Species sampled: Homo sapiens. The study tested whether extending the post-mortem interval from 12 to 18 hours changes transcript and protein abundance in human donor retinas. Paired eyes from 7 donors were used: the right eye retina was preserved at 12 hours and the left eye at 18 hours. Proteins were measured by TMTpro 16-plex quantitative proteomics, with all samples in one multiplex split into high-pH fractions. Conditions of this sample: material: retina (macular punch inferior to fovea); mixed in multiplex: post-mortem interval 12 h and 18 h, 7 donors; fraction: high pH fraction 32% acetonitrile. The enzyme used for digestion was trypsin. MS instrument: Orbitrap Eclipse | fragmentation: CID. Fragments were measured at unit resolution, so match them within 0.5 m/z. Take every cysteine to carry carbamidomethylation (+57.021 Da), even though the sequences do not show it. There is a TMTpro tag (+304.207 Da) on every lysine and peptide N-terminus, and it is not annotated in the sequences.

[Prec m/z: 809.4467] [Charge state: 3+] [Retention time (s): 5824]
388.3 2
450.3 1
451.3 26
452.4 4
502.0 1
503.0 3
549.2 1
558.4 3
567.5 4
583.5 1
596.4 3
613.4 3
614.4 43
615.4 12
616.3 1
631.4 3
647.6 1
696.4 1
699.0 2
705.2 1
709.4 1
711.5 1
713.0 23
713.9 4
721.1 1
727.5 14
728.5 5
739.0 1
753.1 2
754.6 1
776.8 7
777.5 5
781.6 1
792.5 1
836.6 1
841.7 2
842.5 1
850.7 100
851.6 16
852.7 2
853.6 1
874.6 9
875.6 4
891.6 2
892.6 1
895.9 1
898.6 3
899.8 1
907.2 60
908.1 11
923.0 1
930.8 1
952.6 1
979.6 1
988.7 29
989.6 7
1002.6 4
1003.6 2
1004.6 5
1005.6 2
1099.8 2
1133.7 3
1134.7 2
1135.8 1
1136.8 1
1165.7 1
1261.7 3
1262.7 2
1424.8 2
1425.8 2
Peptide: PGVFADIEQYQFLYK
Confidence: almost certain
Monoisotopic mass: 2425.3179 Da
Matched intensity: 80%
Bond coverage: 10 of 14
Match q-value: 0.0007
Protein match: Receptor-type tyrosine-protein phosphatase zeta (PTPRZ1, P23471)
Position in protein: 2263-2277
Protein's organism: Homo sapiens
Observed mass: 2425.318 Da
Annotated peaks: 451.3 [y1] | 452.4 [y1 M+1] | 503.0 [b7^2+] | 558.4 [b3] | 567.5 [b8^2+] | 596.4 [y2-H2O] | 614.4 [y2] | 615.4 [y2 M+1] | 631.4 [b9^2+] | 713.0 [b10^2+] | 727.5 [y3] | 728.5 [y3 M+1] | 841.7 [b12-H2O^2+] | 850.7 [b12^2+] | 874.6 [y4] | 875.6 [y4 M+1] | 891.6 [b6] | 892.6 [b6 M+1] | 907.2 [b13^2+] | 988.7 [b14^2+] | 1002.6 [y5] | 1003.6 [y5 M+1] | 1004.6 [b7] | 1005.6 [b7 M+1] | 1133.7 [b8] | 1134.7 [b8 M+1] | 1261.7 [b9] | 1262.7 [b9 M+1] | 1424.8 [b10] | 1425.8 [b10 M+1]